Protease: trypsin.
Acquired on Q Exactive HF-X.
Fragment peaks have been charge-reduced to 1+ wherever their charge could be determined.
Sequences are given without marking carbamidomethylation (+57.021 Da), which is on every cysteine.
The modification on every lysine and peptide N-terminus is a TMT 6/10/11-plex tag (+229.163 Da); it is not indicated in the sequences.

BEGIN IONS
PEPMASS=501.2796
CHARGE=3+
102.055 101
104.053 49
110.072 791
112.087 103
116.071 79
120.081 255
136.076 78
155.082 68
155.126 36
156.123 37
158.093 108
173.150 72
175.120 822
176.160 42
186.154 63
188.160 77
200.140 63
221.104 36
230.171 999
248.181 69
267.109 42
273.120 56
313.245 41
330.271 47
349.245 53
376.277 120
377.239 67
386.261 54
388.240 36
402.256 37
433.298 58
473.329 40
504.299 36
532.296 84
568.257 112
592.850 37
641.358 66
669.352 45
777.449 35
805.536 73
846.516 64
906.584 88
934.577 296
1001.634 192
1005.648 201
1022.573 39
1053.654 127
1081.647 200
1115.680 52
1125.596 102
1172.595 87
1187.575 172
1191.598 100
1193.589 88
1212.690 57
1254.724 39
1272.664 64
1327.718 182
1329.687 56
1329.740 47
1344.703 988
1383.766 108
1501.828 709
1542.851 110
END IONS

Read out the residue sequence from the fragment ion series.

Precursor record: m/z 501.2796 | charge 3+ | neutral mass 1500.817 Da.

y ions, from the C-terminus, starting at water plus a proton (19.018):
y1 175.120: +156.102 = R
y ion 568.257: +393.137 = an open gap
y ion 1125.596: +557.339 = an open gap
Last y ion to MH+: 376.23 = F with the terminal +229.16

With a proton (1.007) as the starting point, the b ladder from the N-terminus reads:
b1 377.239: +376.232 = F with the terminal +229.16
b3 805.536: +428.297 = maybe A + K(+229.16); order not shown
b4 934.577: +129.041 = E
b5 1081.647: +147.070 = F
b6 1212.690: +131.043 = M
b7 1327.718: +115.028 = D
Gap from the last b ion to MH+ - H2O: 156.10 = R

The steps fix F(428.297 Da)EFMDR, where a mass stands for residues that they leave open.

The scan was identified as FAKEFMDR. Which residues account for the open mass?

AK[TMT6plex] weighs 428.295, for the gap of 428.297.
Calculated mass 1500.816 Da; observed 1500.817 Da.

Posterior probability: 99%
Matched peaks:
* 102.055 = immonium E
* 104.053 = immonium M
* 112.087 = immonium R-17
* 120.081 = immonium F
* 158.093 = y1-17
* 175.120 = y1
* 230.171 = intact tag
* 273.120 = y2-17
* 349.245 = a1
* 377.239 = b1
* 568.257 = y4
* 805.536 = b3
* 906.584 = a4
* 934.577 = b4
* 1053.654 = a5
* 1081.647 = b5
* 1125.596 = y7
* 1212.690 = b6
* 1327.718 = b7
* 1501.828 = precursor